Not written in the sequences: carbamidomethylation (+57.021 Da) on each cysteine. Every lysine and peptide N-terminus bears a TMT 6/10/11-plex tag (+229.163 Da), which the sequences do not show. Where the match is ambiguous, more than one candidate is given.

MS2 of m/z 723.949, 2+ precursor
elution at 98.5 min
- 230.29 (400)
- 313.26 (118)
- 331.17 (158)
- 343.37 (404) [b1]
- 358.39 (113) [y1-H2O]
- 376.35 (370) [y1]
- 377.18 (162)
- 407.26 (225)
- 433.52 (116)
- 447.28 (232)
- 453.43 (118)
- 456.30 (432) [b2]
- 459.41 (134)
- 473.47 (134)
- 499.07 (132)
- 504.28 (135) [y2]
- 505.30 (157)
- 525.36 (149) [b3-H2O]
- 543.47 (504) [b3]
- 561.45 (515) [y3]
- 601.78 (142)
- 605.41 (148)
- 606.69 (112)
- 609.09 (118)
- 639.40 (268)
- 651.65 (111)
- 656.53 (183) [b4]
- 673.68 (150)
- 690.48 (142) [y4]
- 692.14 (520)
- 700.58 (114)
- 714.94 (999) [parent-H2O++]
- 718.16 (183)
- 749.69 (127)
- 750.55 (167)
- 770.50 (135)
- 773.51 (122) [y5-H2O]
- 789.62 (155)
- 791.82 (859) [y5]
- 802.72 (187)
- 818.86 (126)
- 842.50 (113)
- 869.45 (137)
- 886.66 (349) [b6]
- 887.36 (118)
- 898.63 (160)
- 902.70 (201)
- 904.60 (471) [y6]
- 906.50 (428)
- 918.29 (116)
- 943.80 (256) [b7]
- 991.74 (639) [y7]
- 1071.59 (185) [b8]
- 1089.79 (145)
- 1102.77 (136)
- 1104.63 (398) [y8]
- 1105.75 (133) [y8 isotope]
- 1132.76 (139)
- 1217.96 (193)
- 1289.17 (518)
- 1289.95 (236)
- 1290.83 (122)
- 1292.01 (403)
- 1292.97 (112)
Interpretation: LLSLTEGQK
Conf.: 0.99
Mods: only the fixed ones
Cleavages seen: 8 of 8
Protein: Focadhesin (Focad, A2AKG8)
Position in protein: 335-343
Measured neutral mass: 1445.883 Da
Order not shown by the fragments: none

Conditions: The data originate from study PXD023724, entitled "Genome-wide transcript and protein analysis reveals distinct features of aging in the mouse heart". The sample was sourced from Mus musculus. Sample conditions: strain: Diversity Outbred; material: heart; mixed in run: 10 mice of ages 6, 12 and 18 months, both sexes. The digesting enzyme was trypsin. Mass spectrometer Orbitrap Fusion, fragmentation CID. Expect fragment mass errors of up to 0.5 m/z.